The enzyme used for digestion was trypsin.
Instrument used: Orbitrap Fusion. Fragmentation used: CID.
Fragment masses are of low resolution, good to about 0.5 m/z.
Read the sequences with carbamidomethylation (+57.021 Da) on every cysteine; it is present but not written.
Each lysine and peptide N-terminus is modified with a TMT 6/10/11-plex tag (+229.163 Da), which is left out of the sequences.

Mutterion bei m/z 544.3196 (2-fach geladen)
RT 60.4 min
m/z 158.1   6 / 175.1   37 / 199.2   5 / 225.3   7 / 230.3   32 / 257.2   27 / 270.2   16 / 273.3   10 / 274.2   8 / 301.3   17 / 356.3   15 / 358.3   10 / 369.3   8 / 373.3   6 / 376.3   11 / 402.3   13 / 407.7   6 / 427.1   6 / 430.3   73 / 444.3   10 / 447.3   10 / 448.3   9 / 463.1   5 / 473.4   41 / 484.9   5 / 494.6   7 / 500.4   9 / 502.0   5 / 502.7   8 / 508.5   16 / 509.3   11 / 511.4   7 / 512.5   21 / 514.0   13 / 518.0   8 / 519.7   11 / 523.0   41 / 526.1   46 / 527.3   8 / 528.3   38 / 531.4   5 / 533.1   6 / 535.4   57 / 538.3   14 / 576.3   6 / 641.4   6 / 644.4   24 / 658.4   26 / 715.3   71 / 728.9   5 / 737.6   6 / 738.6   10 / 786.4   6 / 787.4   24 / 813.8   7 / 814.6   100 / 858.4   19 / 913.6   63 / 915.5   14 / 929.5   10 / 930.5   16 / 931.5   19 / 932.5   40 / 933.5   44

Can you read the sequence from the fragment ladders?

A precursor at m/z 544.3196 with charge 2+ means a neutral mass of 1086.625 Da.

Starting from water plus a proton (19.018), the y series reads from the C-terminus:
y1 175.1: +156.1 = R
y2 274.2: +99.1 = V
y3 373.3: +99.1 = V
y4 444.3: +71.0 = A
y6 658.4: +214.1 = tentatively D + V, or L/I + T, order unknown
y7 787.4: +129.0 = E
Last y -> MH+ (whole peptide): 300.2 = A with the terminal +229.16

Start at 1.007 (a proton) and follow the b series from the N-terminus:
b1 301.3: +300.3 = A with the terminal +229.16
b2 430.3: +129.0 = E
b4 644.4: +214.1 = tentatively D + V, or L/I + T, order unknown
b5 715.3: +70.9 = A
b7 913.6: +198.3 = tentatively P + T, or V + V, order unknown
Whole peptide (MH+, less water) minus the last b ion: 156.0 = R

Reading, N- to C-terminus: AE<214.1>AVVR (unresolved stretches are given as masses).

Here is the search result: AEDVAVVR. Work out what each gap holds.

DV weighs 214.095, for the gap of 214.1.
Whole peptide: calculated 1086.624 Da, measured 1086.625.

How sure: confident
Annotation:
175.1	y1 +R
274.2	y2 +V
373.3	y3 +V
444.3	y4 +A
658.4	y6 +DV
787.4	y7 +E
301.3	b1 +A
430.3	b2 +E
644.4	b4 +DV
715.3	b5 +A
913.6	b7 +VV
158.1	y1-NH3
257.2	y2-NH3
356.3	y3-NH3
641.4	y6-NH3
273.3	a1
402.3	a2
535.4	precursor-H2O 2+